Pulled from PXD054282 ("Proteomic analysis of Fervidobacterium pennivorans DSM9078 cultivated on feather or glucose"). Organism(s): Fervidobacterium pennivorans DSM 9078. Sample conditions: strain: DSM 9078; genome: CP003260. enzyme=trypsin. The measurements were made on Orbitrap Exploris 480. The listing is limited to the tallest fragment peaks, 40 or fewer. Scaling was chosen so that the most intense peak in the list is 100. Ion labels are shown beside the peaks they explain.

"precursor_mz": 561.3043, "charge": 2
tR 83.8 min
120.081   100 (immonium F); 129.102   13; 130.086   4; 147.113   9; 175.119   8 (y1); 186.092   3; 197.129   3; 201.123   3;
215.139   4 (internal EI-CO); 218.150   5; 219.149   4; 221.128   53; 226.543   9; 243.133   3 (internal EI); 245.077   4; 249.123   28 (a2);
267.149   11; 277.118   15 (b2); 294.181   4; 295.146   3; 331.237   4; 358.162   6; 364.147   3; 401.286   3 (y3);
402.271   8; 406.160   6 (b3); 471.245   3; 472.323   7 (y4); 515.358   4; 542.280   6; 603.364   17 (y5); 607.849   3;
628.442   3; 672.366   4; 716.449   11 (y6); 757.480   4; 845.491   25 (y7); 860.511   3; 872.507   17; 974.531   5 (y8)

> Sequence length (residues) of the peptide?
It contains 9 residues.

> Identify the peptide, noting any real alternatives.
FEEIMALIR
Assignment confidence: 99%
Other contenders: -
Probable co-eluting peptide: TFDELIALAK (2+), giving y1 147.113; y2 218.150; b3 364.147; y4 402.271; y5 515.358; y6 628.442; y7 757.480; y8 872.507